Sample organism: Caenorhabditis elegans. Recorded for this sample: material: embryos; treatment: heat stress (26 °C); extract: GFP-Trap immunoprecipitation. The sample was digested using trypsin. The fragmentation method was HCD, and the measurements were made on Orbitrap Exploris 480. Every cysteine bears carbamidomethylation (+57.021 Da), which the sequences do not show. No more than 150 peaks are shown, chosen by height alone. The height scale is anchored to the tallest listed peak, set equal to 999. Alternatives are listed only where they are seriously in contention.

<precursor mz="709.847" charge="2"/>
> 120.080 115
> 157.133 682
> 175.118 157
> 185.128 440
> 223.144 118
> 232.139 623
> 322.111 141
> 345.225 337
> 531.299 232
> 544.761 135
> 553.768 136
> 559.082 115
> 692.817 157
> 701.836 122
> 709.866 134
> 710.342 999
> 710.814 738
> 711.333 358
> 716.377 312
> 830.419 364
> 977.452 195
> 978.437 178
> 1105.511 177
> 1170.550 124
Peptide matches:
1. AIEQM(+15.99)NGQWLGR (confidence 99%)
Theoretical neutral mass: 1417.6772 Da | Cleavages seen: 9 of 11 | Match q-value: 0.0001 | Protein match: Cytotoxic granule-associated RNA binding protein tiar-1 (tiar-1, Q95QV8) | Stretches of unproven order: A1-I2, G7-Q8
Marked peaks: 157.133 (a2), 232.139 (y2), 185.128 (b2), 830.419 (y7), 345.225 (y3), 716.377 (y6), 531.299 (y4), 977.452 (y8), 1105.511 (y9), 175.118 (y1), 1170.550 (y10-CH4SO)